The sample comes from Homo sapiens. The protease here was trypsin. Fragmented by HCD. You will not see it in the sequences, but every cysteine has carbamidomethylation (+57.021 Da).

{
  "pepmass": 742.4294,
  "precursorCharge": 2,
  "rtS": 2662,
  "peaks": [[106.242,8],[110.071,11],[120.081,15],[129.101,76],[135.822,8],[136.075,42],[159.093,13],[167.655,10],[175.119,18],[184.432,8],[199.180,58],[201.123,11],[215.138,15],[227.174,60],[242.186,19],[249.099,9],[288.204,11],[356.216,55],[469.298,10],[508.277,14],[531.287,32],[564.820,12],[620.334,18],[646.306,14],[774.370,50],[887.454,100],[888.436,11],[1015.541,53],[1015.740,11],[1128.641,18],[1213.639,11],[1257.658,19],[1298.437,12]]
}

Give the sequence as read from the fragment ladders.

The precursor ion (m/z 742.4294, charge 2+) has a neutral mass of 1482.844 Da.

The y ladder begins at 19.018 (water plus a proton) and is read from the C-terminus:
y1 175.119: +156.101 = R
y2 288.204: +113.085 = L/I
y4 531.287: +243.083 = a gap that fits D + Q, or E + N, or G + W (order open)
y5 646.306: +115.019 = D
y6 774.370: +128.064 = Q
y7 887.454: +113.084 = L/I
y8 1015.541: +128.087 = K
y9 1128.641: +113.100 = L/I
The last y ion falls 355.21 short of MH+, which corresponds to a gap (residues unknown)

b series (read from the N-terminus; start 1.007, a proton):
b2 227.174: +226.167 = tentatively L/I + L/I
b3 356.216: +129.042 = E
b4 469.298: +113.082 = L/I

These steps get as far as <226.167>ELKLQD<243.083>LR, leaving the gaps open. Any L could be I.

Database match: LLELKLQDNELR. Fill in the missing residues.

LL weighs 226.168, for the gap of 226.167.
NE weighs 243.086, for the gap of 243.083.
Whole peptide: calculated 1482.841 Da, measured 1482.844.

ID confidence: 0.99
Assigned peaks: y_1 175.119, y_2 288.204, y_4 531.287, y_5 646.306, y_6 774.370, y_7 887.454, y_8 1015.541, y_8^2 508.277, y_9 1128.641, y_9^2 564.820, y_10 1257.658, b_2 227.174, b_3 356.216, b_4 469.298, y_10-H2O^2 620.334, a_2 199.180, internal LK 242.186